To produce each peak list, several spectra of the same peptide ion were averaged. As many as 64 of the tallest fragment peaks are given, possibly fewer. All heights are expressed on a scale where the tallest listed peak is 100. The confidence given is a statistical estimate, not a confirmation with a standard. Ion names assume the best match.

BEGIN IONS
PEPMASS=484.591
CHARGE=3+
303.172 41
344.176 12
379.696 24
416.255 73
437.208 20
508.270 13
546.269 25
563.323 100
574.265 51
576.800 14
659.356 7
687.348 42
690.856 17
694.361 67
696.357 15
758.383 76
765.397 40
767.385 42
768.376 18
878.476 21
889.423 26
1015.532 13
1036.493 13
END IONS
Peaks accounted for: 303.172 = y3 +AGR; 416.255 = y4 +L; 563.323 = y5 +F; 694.361 = y6 +M; 765.397 = y7 +A; 878.476 = y8 +L; 1015.532 = y9 +H; 508.270 = y9++; 576.800 = y10++ +H; 690.856 = y12++ +DL; 437.208 = b4; 574.265 = b5 +H; 687.348 = b6 +L; 344.176 = b6++; 758.383 = b7 +A; 379.696 = b7++; 889.423 = b8 +M; 1036.493 = b9 +F; 546.269 = a5; 659.356 = a6
Top hit: ADLHHLAMFLAGR
Estimated confidence: very high, 99%
PTMs: none
Molecular formula: C65H102N20O16S
Calculated monoisotopic mass: 1450.7503 Da
Backbone bonds with an ion: 9 of 12
Residues whose order the peaks leave open: D2-L3, A11-R13

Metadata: The sample under study is from Zea mays. The technique used to fragment the peptides was CID.